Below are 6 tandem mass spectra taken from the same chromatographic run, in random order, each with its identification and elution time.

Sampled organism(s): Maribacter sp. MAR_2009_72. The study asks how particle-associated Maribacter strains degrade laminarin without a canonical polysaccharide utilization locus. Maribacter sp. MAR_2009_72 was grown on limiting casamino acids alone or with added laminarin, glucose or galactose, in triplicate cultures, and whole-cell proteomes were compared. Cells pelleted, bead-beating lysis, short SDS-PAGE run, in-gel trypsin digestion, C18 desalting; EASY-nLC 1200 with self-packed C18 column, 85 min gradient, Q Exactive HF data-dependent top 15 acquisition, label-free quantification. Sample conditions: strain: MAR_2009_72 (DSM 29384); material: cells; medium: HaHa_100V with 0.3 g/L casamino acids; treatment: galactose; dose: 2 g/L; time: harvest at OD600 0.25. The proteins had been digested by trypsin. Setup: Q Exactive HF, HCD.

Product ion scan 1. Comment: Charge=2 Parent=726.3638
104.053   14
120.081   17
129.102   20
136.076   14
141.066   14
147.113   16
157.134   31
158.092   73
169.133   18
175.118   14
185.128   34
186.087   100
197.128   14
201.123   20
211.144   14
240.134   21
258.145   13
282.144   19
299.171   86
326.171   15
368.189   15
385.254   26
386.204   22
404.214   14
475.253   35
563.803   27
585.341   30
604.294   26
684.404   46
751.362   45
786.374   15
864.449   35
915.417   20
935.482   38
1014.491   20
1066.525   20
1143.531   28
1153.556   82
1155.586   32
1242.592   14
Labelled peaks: 147.113 is y1 +K; 404.214 is y3 +QE; 475.253 is y4 +A; 604.294 is y5 +E; 751.362 is y6 +F; 864.449 is y7 +L; 935.482 is y8 +A; 1066.525 is y9 +M; 1153.556 is y10 +S; 186.087 is b2 +NA; 299.171 is b3 +I; 386.204 is b4 +S; 129.102 is y1-H2O; 258.145 is y2-H2O; 282.144 is b3-NH3; 368.189 is b4-H2O; 158.092 is a2; 157.134 is internal AI-CO; 185.128 is internal AI; 201.123 is internal IS; 104.053 is immonium M; 120.081 is immonium F
Peptide candidates:
1) NAISMALFEAQEK | 90%
2) NAISMAIFEAQEK | 5%
I/L variants: identical fragment masses.
Elution time: 59.1 minutes

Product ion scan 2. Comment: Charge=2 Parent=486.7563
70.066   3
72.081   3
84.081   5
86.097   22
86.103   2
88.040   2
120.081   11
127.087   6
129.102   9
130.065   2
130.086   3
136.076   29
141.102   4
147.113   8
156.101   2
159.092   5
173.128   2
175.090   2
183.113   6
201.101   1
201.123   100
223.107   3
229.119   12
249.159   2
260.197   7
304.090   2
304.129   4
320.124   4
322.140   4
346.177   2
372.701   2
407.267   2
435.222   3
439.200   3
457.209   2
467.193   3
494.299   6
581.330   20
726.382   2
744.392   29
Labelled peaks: 147.113 is y1 +K; 260.197 is y2 +L; 407.267 is y3 +F; 494.299 is y4 +S; 581.330 is y5 +S; 744.392 is y6 +Y; 372.701 is y6++; 229.119 is b2 +DL; 129.102 is y1-H2O; 130.086 is y1-NH3; 726.382 is y6-H2O; 88.040 is a1; 201.123 is a2; 304.129 is internal SSF-H2O; 322.140 is internal SSF; 435.222 is internal SSFL; 84.081 is immonium K-NH3; 86.097 is immonium L/I; 120.081 is immonium F; 136.076 is immonium Y
Peptide candidates:
1) DLYSSFLK | 99%
Elution time: 62.6 minutes

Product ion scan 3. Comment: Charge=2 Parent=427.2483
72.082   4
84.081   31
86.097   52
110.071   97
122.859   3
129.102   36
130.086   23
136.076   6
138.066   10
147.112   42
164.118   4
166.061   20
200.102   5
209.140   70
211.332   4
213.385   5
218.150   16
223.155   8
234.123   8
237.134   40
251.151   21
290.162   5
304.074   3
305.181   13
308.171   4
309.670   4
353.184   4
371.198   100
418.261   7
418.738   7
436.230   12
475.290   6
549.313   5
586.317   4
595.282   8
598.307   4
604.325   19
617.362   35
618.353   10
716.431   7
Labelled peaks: 147.112 is y1 +K; 218.150 is y2 +A; 305.181 is y3 +S; 418.261 is y4 +L; 617.362 is y6 +AQ; 716.431 is y7 +V; 237.134 is b2 +HV; 308.171 is b3 +A; 436.230 is b4 +Q; 549.313 is b5 +L; 129.102 is y1-H2O; 130.086 is y1-NH3; 290.162 is b3-H2O; 309.670 is b6-H2O++; 209.140 is a2; 418.738 is parent-NH3++; 200.102 is internal AQ; 72.082 is immonium V; 84.081 is immonium K-NH3; 86.097 is immonium L/I; 110.071 is immonium H
Peptide candidates:
1) HVAQLSAK | 99%
Elution time: 10.0 minutes

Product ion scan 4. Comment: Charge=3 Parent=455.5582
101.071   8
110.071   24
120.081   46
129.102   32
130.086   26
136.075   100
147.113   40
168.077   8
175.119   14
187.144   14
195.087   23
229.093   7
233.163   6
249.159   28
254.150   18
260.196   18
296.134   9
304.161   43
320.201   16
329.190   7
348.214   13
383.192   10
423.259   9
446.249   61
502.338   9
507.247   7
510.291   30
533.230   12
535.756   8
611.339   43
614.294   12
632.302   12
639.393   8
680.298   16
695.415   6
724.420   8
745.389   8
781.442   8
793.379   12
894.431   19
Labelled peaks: 175.119 is y1 +R; 304.161 is y2 +E; 533.230 is y4 +ND; 680.298 is y5 +F; 793.379 is y6 +L; 894.431 is y7 +T; 507.247 is y8-H2O++; 535.756 is y9-H2O++; 249.159 is a2; 195.087 is internal GH; 296.134 is internal GHT; 110.071 is immonium H; 120.081 is immonium F; 136.075 is immonium Y
Peptide candidates:
1) YIGHTLFNDER | 99%
Elution time: 37.8 minutes

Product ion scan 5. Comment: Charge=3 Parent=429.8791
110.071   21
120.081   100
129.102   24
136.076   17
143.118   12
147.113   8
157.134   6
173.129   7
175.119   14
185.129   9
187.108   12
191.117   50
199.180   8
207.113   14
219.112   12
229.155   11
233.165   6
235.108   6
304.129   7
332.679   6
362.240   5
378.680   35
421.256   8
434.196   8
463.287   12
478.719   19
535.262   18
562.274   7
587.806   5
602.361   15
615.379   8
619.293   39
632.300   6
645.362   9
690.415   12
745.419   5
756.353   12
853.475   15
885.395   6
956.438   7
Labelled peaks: 175.119 is y1 +R; 562.274 is y4 +SWN; 619.293 is y5 +G; 756.353 is y6 +H; 378.680 is y6++; 885.395 is y7 +E; 956.438 is y8 +A; 478.719 is y8++; 535.262 is y9++ +I; 219.112 is b2 +AF; 434.196 is y7-H2O++; 191.117 is a2; 157.134 is internal IA-CO; 185.129 is internal IA; 110.071 is immonium H; 120.081 is immonium F
Peptide candidates:
1) AFIAEHGSWNR | 99%
Another precursor seems to contribute: ISSFYNITSKK (3+), giving 147.113 is y1; 362.240 is y3; 463.287 is y4; 690.415 is y6; 853.475 is y7
Elution time: 32.9 minutes

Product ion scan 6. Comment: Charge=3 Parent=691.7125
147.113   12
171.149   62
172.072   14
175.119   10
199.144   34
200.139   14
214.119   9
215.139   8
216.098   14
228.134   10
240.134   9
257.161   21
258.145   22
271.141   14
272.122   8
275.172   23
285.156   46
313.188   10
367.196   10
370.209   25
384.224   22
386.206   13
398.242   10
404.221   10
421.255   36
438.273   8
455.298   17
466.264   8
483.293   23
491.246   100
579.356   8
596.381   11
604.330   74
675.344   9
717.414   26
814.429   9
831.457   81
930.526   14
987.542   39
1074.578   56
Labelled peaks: 147.113 is y1 +K; 275.172 is y2 +Q; 491.246 is y4 +SE; 604.330 is y5 +I; 717.414 is y6 +L; 831.457 is y7 +N; 930.526 is y8 +V; 987.542 is y9 +G; 1074.578 is y10 +S; 199.144 is b2 +VV; 313.188 is b3 +N; 370.209 is b4 +G; 483.293 is b5 +I; 596.381 is b6 +L; 257.161 is y2-H2O; 258.145 is y2-NH3; 386.206 is y3-H2O; 814.429 is y7-NH3; 466.264 is b5-NH3; 579.356 is b6-NH3; 171.149 is a2; 455.298 is a5; 172.072 is internal NG; 200.139 is internal NL-CO; 214.119 is internal VN; 215.139 is internal LT; 216.098 is internal SQ; 228.134 is internal NL; 271.141 is internal VNG; 285.156 is internal NGI; 384.224 is internal VNGI; 398.242 is internal NGIL
Peptide candidates:
1) VVNGILTSSQSGVNLISEQK | 99%
Elution time: 54.2 minutes